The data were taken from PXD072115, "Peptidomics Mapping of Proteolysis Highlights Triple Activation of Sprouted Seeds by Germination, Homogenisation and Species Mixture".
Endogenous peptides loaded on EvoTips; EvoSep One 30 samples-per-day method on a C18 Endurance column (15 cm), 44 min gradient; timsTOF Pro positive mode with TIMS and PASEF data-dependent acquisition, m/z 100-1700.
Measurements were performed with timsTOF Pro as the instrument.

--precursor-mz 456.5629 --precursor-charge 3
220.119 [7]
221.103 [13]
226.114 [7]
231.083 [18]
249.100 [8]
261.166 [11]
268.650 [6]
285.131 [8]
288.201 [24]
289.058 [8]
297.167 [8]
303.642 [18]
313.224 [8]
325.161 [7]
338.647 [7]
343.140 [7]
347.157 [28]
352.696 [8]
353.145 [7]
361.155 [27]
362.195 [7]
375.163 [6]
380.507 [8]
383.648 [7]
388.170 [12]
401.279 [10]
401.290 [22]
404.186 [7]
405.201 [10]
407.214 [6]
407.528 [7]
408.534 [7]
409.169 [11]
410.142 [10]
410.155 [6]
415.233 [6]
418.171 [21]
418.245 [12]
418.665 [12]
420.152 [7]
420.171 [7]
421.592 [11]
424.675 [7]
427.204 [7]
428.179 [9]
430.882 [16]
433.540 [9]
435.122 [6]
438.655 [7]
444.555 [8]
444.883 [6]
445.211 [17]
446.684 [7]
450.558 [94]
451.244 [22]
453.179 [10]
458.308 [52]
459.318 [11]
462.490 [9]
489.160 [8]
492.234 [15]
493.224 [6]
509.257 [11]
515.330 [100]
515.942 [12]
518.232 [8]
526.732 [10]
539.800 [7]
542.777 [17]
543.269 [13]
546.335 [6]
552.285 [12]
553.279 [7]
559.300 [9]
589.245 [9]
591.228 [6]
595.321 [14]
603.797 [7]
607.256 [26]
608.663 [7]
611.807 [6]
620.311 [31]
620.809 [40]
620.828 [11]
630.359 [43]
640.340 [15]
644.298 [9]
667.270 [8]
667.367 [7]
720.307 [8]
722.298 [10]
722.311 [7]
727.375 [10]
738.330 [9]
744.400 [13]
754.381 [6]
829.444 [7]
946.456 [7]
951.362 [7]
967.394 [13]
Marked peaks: y2 +IR (288.201) | y3 +I (401.290) | y4 +G (458.308) | y5 +G (515.330) | y6 +D (630.359) | y7 +N (744.400) | y9 +SD (946.456) | y11(2+) +HR (620.311) | b4 (509.257) | b6 +DN (738.330) | b9 +DGG (967.394) | y7-17 (727.375) | y10-18(2+) (542.777) | y10-17(2+) (543.269) | b2-17 (249.100) | b3-17 (405.201) | b4-17 (492.234) | b5-17 (607.256) | b5-18(2+) (303.642) | b6-18 (720.307) | b6-17(2+) (361.155) | b7-18(2+) (418.171) | b7-17(2+) (418.665) | b8-18(2+) (446.684) | parent-18(3+) (450.558) | y11(2+) M+1 (620.809)
Best hit: QHRSDNDGGIIR (confidence 0.99)
PTMs: none; Explained intensity: 49%; Bonds covered: 9 of 11; From protein: P24 oleosin (LOC101509783, A0A1S2XJM3); Organism: Cicer arietinum; Order not shown by the fragments: H2-R3, I11-R12